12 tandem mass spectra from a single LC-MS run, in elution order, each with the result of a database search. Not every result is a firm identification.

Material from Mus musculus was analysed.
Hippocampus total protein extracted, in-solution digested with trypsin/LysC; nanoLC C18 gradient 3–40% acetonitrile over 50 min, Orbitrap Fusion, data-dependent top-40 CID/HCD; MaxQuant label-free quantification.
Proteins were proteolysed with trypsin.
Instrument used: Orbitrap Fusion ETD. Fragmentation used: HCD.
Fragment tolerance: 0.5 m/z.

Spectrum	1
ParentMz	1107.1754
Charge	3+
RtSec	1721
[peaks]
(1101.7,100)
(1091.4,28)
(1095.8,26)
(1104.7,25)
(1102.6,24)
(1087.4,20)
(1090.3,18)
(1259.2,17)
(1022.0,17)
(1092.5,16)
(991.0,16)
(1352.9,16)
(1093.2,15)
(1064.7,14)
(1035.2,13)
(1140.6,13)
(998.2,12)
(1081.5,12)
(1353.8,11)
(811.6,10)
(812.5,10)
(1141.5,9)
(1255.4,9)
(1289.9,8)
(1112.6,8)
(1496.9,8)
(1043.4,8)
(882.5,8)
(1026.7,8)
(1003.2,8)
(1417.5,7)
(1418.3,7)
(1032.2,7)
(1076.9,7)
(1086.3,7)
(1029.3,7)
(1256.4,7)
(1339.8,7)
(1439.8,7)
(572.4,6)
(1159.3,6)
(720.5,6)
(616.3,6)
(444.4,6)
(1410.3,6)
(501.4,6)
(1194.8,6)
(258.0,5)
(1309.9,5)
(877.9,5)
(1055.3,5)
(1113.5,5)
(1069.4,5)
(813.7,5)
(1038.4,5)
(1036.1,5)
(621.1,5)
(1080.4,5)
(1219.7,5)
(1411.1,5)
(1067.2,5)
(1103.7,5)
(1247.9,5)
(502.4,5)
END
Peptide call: AGEASAESTGAADGAAPEEGEAKKTEAPAAAGPEAK plus a sodium ion in place of a proton (+21.982 Da), site not determined
Est. probability: 90%
Peak labels: 258.0 [b(3)], 444.4 [y(4)], 501.4 [y(5)], 572.4 [y(6)], 616.3 [b(7)], 621.1 [y(13)++], 720.5 [y(15)++], 811.6 [y(9)], 877.9 [y(18)++], 882.5 [y(10)], 991.0 [y(20)++], 998.2 [y(32)+++], 1026.7 [y(21)++], 1035.2 [b(34)+++], 1064.7 [y(34)+++], 1104.7 [b(24)++], 1112.6 [y(12)], 1113.5 [y(12) iso1], 1140.6 [b(13)], 1141.5 [b(13) iso1], 1159.3 [y(24)++], 1194.8 [y(25)++], 1219.7 [b(26)++], 1255.4 [b(27)++], 1339.8 [b(16)], 1352.9 [y(29)++], 1410.3 [b(31)++], 1417.5 [y(30)++], 1439.8 [y(15)]

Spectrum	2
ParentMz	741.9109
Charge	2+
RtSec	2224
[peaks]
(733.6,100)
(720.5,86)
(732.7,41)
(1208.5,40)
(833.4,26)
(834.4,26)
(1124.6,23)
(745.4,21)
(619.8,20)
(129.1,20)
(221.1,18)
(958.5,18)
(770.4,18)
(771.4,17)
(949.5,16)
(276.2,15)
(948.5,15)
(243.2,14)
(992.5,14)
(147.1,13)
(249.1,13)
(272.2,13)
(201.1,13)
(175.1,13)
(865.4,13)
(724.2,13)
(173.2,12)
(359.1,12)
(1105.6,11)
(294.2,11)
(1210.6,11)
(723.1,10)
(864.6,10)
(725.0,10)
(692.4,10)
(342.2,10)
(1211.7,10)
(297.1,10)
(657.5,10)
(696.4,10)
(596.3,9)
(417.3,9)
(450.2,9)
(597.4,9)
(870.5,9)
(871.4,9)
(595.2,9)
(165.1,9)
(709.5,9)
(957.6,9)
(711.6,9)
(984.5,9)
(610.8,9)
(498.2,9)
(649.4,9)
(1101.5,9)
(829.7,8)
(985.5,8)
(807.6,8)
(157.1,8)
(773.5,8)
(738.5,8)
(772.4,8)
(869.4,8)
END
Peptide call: (+43.01)-GAAVSNNIVVRPSR
Est. probability: 60%
Peak labels: 157.1 [y(1)-H2O], 175.1 [y(1)], 243.2 [b(3)], 342.2 [b(4)], 359.1 [y(3)], 596.3 [y(5)-H2O], 657.5 [b(7)], 696.4 [y(6)-NH3], 732.7 [parent-H2O++], 770.4 [b(8)], 869.4 [b(9)], 1124.6 [b(11)]

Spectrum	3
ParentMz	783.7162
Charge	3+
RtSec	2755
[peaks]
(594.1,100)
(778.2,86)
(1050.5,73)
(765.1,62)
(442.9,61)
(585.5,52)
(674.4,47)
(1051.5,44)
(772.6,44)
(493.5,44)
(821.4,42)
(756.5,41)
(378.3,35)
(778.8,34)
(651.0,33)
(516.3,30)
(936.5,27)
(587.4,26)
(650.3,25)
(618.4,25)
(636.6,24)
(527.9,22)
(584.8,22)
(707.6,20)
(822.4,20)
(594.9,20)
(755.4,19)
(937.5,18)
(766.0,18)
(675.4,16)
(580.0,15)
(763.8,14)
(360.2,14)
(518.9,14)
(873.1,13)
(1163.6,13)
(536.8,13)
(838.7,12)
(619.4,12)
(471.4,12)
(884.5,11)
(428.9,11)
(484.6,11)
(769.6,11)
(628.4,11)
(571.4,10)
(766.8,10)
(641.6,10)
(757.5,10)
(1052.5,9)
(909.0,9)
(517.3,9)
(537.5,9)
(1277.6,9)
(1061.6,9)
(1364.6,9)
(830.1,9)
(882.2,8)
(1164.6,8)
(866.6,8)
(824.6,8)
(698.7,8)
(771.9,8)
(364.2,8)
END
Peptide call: (+43.01)-RLTGFHETSNINDFSAGVANR
Est. probability: 75%
Peak labels: 360.2 [y(3)], 378.3 [b(6)++], 442.9 [b(7)++], 471.4 [b(4)], 493.5 [b(8)++], 516.3 [y(5)], 517.3 [y(5) iso1], 536.8 [b(9)++], 587.4 [y(6)], 594.1 [b(10)++], 618.4 [b(5)], 619.4 [b(5) iso1], 650.3 [b(11)++], 674.4 [y(7)], 675.4 [y(7) iso1], 707.6 [b(12)++], 755.4 [b(6)], 765.1 [b(13)++], 821.4 [y(8)], 822.4 [y(8) iso1], 838.7 [b(14)++], 866.6 [y(16)++], 873.1 [b(15)-H2O++], 882.2 [b(15)++], 884.5 [b(7)], 936.5 [y(9)], 937.5 [y(9) iso1], 1050.5 [y(10)], 1051.5 [y(10) iso1], 1163.6 [y(11)], 1164.6 [y(11) iso1], 1277.6 [y(12)], 1364.6 [y(13)]

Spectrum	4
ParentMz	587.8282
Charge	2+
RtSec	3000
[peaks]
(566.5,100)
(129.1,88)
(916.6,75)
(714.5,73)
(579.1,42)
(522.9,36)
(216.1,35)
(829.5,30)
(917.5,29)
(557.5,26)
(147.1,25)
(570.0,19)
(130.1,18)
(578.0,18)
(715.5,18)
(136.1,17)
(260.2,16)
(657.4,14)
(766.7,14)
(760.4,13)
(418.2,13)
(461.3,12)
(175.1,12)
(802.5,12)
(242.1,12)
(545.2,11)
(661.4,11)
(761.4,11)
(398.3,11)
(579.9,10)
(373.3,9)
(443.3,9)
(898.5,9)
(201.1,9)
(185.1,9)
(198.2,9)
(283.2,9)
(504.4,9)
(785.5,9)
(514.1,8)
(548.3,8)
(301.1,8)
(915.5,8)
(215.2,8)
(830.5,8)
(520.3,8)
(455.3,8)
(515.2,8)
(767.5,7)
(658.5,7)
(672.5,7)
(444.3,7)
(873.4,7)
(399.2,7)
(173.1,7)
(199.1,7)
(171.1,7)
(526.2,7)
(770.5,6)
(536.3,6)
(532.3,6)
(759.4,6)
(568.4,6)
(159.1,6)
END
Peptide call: (+43.01)-SKSDPIMLLK
Est. probability: 30%
Peak labels: 129.1 [y(1)-H2O], 147.1 [y(1)], 242.1 [b(2)-NH3], 260.2 [y(2)], 373.3 [y(3)], 443.3 [b(4)-H2O], 461.3 [b(4)], 504.4 [y(4)], 522.9 [y(9)++], 579.1 [parent-H2O++], 714.5 [y(6)], 715.5 [y(6) iso1], 802.5 [b(7)], 829.5 [y(7)], 830.5 [y(7) iso1], 898.5 [b(8)-NH3], 915.5 [b(8)], 916.6 [y(8)], 917.5 [y(8) iso1]

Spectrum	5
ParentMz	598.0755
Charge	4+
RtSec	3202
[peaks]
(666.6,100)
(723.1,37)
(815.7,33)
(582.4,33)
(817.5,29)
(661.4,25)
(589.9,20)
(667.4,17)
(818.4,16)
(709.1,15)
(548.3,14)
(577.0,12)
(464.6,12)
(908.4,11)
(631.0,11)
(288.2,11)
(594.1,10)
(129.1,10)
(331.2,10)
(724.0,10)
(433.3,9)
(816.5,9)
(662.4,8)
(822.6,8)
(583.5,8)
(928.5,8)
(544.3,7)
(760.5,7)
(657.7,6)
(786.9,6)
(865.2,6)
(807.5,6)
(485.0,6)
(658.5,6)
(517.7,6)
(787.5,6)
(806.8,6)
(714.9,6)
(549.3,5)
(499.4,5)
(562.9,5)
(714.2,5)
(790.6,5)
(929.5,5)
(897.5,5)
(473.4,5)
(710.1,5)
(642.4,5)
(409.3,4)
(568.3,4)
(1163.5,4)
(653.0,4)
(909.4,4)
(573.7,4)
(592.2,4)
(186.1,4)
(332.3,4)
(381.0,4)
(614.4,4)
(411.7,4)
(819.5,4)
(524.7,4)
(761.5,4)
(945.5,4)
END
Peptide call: (+43.01)-RLEAELAAHEPAIQGVLDTGKK
Est. probability: 70%
Peak labels: 129.1 [y(1)-H2O], 331.2 [y(6)++], 409.3 [y(8)++], 433.3 [y(4)], 473.4 [y(9)++], 548.3 [y(5)], 549.3 [y(5) iso1], 577.0 [b(16)+++], 582.4 [b(10)++], 631.0 [b(11)++], 642.4 [b(5)], 661.4 [y(6)], 662.4 [y(6) iso1], 666.6 [b(12)++], 723.1 [b(13)++], 760.5 [y(7)], 761.5 [y(7) iso1], 786.9 [b(14)++], 815.7 [b(15)++], 817.5 [y(8)], 818.4 [y(8) iso1], 865.2 [b(16)++], 897.5 [b(8)], 928.5 [y(9)-NH3], 929.5 [y(9)-NH3 iso1], 945.5 [y(9)], 1163.5 [b(10)]

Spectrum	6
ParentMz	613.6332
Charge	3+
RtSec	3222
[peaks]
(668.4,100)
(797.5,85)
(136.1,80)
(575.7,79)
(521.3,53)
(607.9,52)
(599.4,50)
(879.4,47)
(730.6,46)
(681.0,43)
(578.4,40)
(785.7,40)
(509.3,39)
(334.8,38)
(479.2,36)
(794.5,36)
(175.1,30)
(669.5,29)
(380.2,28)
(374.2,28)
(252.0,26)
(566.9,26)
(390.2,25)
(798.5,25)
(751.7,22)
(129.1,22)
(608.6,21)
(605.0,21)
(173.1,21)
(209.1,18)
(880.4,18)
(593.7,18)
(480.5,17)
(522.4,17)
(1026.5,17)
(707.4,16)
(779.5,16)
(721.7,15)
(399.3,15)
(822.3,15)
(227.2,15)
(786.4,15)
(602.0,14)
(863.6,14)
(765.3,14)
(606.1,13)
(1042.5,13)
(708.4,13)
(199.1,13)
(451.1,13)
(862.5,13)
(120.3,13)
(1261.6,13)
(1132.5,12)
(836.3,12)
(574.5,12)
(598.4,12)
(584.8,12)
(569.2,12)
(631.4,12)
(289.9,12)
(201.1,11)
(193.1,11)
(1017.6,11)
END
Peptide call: (+43.01)-AHQVVEDGYEFFAKR
Est. probability: 70%
Peak labels: 136.1 [Y immonium], 175.1 [y(1)], 252.0 [b(2)], 289.9 [b(5)++], 334.8 [y(5)++], 374.2 [y(3)], 380.2 [b(3)], 399.3 [y(6)++], 479.2 [b(4)], 509.3 [y(8)++], 521.3 [y(4)], 522.4 [y(4) iso1], 566.9 [y(9)++], 575.7 [y(14)+++], 578.4 [b(5)], 607.9 [parent-H2O+++], 631.4 [y(10)++], 668.4 [y(5)], 669.5 [y(5) iso1], 681.0 [y(11)++], 707.4 [b(6)], 730.6 [y(12)++], 794.5 [y(13)++], 797.5 [y(6)], 798.5 [y(6) iso1], 822.3 [b(7)], 879.4 [b(8)], 880.4 [b(8) iso1], 1017.6 [y(8)], 1042.5 [b(9)], 1132.5 [y(9)], 1261.6 [y(10)]

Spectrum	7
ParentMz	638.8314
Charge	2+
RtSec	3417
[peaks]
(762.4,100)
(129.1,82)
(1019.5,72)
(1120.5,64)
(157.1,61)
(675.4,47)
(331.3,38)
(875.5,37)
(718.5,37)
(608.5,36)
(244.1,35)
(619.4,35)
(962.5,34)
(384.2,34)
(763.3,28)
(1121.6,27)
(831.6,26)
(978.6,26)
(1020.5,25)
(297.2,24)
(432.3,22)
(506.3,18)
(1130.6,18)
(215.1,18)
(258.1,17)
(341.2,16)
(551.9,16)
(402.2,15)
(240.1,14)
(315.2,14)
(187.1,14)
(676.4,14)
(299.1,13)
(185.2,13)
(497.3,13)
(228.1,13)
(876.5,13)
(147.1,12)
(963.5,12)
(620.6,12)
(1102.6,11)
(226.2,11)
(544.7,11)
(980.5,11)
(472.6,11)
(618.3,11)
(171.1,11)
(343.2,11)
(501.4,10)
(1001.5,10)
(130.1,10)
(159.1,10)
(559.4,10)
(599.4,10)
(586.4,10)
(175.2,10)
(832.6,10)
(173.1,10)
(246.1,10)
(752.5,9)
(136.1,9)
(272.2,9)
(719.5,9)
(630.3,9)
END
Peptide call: (+43.01)-LTGSLSGWTSPK
Est. probability: 85%
Peak labels: 129.1 [a(1)], 147.1 [y(1)], 157.1 [b(1)], 159.1 [W immonium], 226.2 [y(2)-H2O], 240.1 [b(2)-H2O], 244.1 [y(2)], 258.1 [b(2)], 297.2 [b(3)-H2O], 315.2 [b(3)], 331.3 [y(3)], 384.2 [b(4)-H2O], 402.2 [b(4)], 432.3 [y(4)], 497.3 [b(5)-H2O], 618.3 [y(5)], 675.4 [y(6)], 676.4 [y(6) iso1], 762.4 [y(7)], 763.3 [y(7) iso1], 875.5 [y(8)], 876.5 [y(8) iso1], 962.5 [y(9)], 963.5 [y(9) iso1], 1001.5 [y(10)-H2O], 1019.5 [y(10)], 1020.5 [y(10) iso1], 1102.6 [y(11)-H2O or a(11)], 1120.5 [y(11)], 1121.6 [y(11) iso1], 1130.6 [b(11)]

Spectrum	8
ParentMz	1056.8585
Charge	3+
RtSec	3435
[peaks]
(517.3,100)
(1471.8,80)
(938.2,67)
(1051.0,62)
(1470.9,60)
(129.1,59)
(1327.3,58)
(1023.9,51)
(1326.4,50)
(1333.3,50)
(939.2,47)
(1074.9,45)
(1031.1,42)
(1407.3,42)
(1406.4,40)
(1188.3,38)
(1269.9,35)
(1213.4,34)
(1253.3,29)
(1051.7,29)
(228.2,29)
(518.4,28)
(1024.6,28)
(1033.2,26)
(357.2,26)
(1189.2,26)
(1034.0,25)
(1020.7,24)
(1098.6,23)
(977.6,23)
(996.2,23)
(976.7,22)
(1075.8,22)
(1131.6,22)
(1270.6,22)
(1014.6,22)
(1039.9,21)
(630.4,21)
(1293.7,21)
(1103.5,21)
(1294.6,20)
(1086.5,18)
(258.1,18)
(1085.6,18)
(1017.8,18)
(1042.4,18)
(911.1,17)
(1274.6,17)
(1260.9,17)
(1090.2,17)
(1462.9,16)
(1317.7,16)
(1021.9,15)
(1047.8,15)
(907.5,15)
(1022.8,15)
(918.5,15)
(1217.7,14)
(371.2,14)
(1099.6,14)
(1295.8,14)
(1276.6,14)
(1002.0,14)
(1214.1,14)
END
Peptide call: VKEFC(+57.02)ENLSADC(+57.02)RENVIMTQILPC(+57.02)IK with an M+1 precursor
Est. probability: 50%
Competing matches: VKEFC(+57.02)ENLSADC(+57.02)REN(+0.98)VIMTQILPC(+57.02)IK - 30%; VKEFC(+57.02)ENLSADC(+57.02)RENVIMTQ(+0.98)ILPC(+57.02)IK - 5%
Peak labels (first sequence): 129.1 [y(1)-H2O], 228.2 [b(2)], 357.2 [b(3)], 517.3 [y(4)], 518.4 [y(4) iso1], 630.4 [y(5)], 907.5 [b(7)], 938.2 [y(15)++], 976.7 [b(16)++], 1020.7 [b(8)], 1023.9 [y(25)+++ or b(17)-H2O++], 1031.1 [y(17)++], 1033.2 [b(17)++], 1074.9 [y(18)++], 1085.6 [y(9)-H2O], 1086.5 [y(9)-NH3], 1098.6 [b(18)++], 1103.5 [y(9)], 1188.3 [y(20)++], 1213.4 [b(20)++], 1260.9 [b(21)-H2O++], 1269.9 [b(21)++], 1276.6 [b(11)-NH3], 1293.7 [b(11)], 1294.6 [b(11) iso1], 1326.4 [b(22)++], 1406.4 [y(23)++], 1470.9 [y(24)++]

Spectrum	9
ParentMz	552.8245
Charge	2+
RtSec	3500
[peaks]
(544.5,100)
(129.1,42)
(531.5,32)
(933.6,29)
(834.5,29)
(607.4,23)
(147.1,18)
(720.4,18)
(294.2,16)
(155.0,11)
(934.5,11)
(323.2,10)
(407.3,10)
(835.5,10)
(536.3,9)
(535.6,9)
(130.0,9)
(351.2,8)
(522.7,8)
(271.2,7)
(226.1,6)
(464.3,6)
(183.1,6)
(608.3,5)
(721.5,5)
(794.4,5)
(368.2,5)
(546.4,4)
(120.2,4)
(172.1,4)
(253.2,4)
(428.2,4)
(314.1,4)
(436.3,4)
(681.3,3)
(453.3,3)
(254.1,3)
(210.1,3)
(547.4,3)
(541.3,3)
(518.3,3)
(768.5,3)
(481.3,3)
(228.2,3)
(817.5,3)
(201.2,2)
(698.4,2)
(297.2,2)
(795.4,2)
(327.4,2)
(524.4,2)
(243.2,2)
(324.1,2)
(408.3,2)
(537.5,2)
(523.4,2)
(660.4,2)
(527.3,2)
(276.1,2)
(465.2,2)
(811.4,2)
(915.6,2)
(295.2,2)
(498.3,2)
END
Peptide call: (+43.01)-KVNLAELFK
Est. probability: 90%
Peak labels: 120.2 [F immonium], 129.1 [y(1)-H2O], 147.1 [y(1)], 172.1 [b(1)], 243.2 [a(2)], 253.2 [b(2)-H2O], 271.2 [b(2)], 276.1 [y(2)-H2O], 294.2 [y(2)], 368.2 [b(3)-NH3], 407.3 [y(3)], 408.3 [y(3) iso1], 481.3 [b(4)-NH3], 498.3 [b(4)], 518.3 [y(4)-H2O], 536.3 [y(4)], 537.5 [y(4) iso1], 607.4 [y(5)], 608.3 [y(5) iso1], 681.3 [b(6)-NH3], 698.4 [b(6)], 720.4 [y(6)], 721.5 [y(6) iso1], 794.4 [b(7)-NH3], 795.4 [b(7)-NH3 iso1], 811.4 [b(7)], 817.5 [y(7)-NH3], 834.5 [y(7)], 835.5 [y(7) iso1], 915.6 [y(8)-H2O], 933.6 [y(8)], 934.5 [y(8) iso1]

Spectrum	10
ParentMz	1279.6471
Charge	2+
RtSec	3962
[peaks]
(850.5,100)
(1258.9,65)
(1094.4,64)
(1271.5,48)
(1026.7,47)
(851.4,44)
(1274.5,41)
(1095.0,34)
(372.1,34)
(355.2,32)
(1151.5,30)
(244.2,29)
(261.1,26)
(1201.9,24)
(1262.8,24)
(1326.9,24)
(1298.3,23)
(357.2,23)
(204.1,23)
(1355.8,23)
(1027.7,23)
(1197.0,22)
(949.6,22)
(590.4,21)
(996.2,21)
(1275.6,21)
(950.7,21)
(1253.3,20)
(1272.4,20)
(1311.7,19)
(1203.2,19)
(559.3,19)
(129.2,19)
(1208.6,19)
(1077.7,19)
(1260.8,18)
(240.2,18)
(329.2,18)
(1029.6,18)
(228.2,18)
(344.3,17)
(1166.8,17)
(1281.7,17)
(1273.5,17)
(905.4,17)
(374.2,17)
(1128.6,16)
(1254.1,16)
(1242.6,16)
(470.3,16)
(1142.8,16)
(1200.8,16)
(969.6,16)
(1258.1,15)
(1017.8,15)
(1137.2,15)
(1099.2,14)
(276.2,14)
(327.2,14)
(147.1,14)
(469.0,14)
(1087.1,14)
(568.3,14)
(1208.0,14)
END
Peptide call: (+43.01)-TLNPVFNEQFTFKVPYSELGGK
Est. probability: 90%
Peak labels: 129.2 [y(1)-H2O], 147.1 [y(1)], 204.1 [y(2)], 240.2 [b(2)-H2O], 244.2 [y(3)-NH3], 261.1 [y(3)], 344.3 [a(3)], 355.2 [b(3)-NH3], 357.2 [y(4)-NH3], 372.1 [b(3)], 374.2 [y(4)], 469.0 [b(4)], 568.3 [b(5)], 590.4 [y(6)], 850.5 [y(8)], 851.4 [y(8) iso1], 949.6 [y(9)], 996.2 [y(17)++], 1077.7 [y(10)], 1094.4 [y(19)++], 1271.5 [parent-NH3++]

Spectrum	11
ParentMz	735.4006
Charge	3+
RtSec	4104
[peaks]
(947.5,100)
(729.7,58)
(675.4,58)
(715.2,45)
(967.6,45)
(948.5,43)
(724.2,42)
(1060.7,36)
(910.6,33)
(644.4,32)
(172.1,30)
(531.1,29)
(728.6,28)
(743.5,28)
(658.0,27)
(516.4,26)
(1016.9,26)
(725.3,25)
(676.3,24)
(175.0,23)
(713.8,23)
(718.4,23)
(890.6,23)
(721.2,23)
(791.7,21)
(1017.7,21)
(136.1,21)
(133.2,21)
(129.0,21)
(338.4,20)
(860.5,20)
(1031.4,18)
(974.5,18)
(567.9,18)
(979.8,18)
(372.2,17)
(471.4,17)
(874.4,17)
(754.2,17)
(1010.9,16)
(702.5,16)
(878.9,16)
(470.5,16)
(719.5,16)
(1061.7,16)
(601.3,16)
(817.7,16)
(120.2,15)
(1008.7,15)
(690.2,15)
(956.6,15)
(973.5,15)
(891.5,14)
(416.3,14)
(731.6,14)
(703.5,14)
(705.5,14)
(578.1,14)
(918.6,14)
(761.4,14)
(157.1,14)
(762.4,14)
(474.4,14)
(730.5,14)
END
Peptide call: (+43.01)-QVGNKTEC(+57.02)ALLGFVLDLKR
Est. probability: 90%
Peak labels: 120.2 [F immonium], 157.1 [y(1)-H2O], 172.1 [b(1)], 175.0 [y(1)], 372.2 [y(6)++], 416.3 [y(3)], 474.4 [y(8)++], 516.4 [b(9)++], 531.1 [y(9)++], 644.4 [y(5)], 658.0 [b(12)++], 729.7 [parent-H2O+++], 731.6 [b(13)++], 743.5 [y(6)], 890.6 [y(7)], 891.5 [y(7) iso1], 947.5 [y(8)], 948.5 [y(8) iso1], 967.6 [y(17)++], 1016.9 [y(18)++], 1031.4 [b(9)], 1060.7 [y(9)], 1061.7 [y(9) iso1]

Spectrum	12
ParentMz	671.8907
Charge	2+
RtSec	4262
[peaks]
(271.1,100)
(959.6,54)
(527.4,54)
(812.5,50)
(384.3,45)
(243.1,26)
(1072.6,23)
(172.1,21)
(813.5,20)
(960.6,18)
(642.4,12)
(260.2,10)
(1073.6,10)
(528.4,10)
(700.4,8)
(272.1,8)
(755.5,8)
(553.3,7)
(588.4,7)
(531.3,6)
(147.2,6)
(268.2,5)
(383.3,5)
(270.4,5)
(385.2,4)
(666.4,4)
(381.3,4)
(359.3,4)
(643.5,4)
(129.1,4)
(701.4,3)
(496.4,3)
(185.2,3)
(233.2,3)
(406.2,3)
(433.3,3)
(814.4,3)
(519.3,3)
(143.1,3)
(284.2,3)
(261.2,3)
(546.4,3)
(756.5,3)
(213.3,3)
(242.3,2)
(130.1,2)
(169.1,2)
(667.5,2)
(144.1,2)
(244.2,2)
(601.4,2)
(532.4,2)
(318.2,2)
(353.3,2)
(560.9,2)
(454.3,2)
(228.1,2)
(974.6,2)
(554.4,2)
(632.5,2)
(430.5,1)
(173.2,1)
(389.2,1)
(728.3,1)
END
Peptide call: (+43.01)-GAVLFGLDPAVIK
Est. probability: 90%
Peak labels: 129.1 [y(1)-H2O], 147.2 [y(1)], 172.1 [b(2)], 242.3 [y(2)-H2O], 243.1 [a(3)], 260.2 [y(2)], 271.1 [b(3)], 359.3 [y(3)], 384.3 [b(4)], 385.2 [b(4) iso1], 527.4 [y(5)], 528.4 [y(5) iso1], 531.3 [b(5)], 532.4 [b(5) iso1], 588.4 [b(6)], 642.4 [y(6)], 643.5 [y(6) iso1], 701.4 [b(7)], 755.5 [y(7)], 756.5 [y(7) iso1], 812.5 [y(8)], 813.5 [y(8) iso1], 959.6 [y(9)], 960.6 [y(9) iso1], 1072.6 [y(10)], 1073.6 [y(10) iso1]